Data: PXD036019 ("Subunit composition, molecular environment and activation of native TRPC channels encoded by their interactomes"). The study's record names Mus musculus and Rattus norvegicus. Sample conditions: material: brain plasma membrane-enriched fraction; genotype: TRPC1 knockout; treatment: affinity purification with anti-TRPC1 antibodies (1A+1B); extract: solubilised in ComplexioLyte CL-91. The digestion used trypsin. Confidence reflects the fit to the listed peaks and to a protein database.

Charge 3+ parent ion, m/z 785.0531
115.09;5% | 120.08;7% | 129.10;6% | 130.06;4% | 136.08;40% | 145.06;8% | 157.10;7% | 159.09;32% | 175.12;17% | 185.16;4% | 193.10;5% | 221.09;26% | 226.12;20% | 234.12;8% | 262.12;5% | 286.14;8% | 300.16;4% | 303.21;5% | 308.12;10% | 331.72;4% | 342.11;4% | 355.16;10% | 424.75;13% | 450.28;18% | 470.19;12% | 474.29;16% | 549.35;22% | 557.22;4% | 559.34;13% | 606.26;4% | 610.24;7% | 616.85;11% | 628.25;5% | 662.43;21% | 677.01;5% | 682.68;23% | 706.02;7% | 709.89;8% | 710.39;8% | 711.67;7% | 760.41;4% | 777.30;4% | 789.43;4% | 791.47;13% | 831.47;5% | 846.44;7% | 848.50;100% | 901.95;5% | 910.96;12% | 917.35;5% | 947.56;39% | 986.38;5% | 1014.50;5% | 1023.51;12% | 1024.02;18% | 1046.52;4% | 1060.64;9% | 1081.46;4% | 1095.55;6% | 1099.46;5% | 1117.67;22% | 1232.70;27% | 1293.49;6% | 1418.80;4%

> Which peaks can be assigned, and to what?
175.12: y1, 303.21: y2, 450.28: y3, 549.35: y4, 662.43: y5, 331.72: y5++, 791.47: y6, 848.50: y7, 424.75: y7++, 947.56: y8, 474.29: y8++, 1060.64: y9, 1117.67: y10, 559.34: y10++, 1232.70: y11, 616.85: y11++, 709.89: y12++, 760.41: y13++, 846.44: y15++, 910.96: y16++, 1023.51: y18++, 682.68: y18+++, 1095.55: y20++, 221.09: b2, 308.12: b3, 777.30: b7, 1293.49: b12, 831.47: y7-NH3, 901.95: y16-H2O++, 1014.50: y18-H2O++, 917.35: b9-H2O, 193.10: a2, 129.10: VG-CO internal, 145.06: GS internal, 157.10: VG internal, 226.12: PQ internal, 286.14: N(deam)GL internal, 300.16: GEL internal, 355.16: PQE internal, 470.19: PQED internal, 628.25: PQEDGT internal, 120.08: Imm-F, 136.08: Imm-Y, 159.09: Imm-W, 710.39: y12++ isotope, 1024.02: y18++ isotope

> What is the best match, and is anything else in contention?
YGSPQEDGTWN(deam)GLVGELVFKR
Confidence: 99%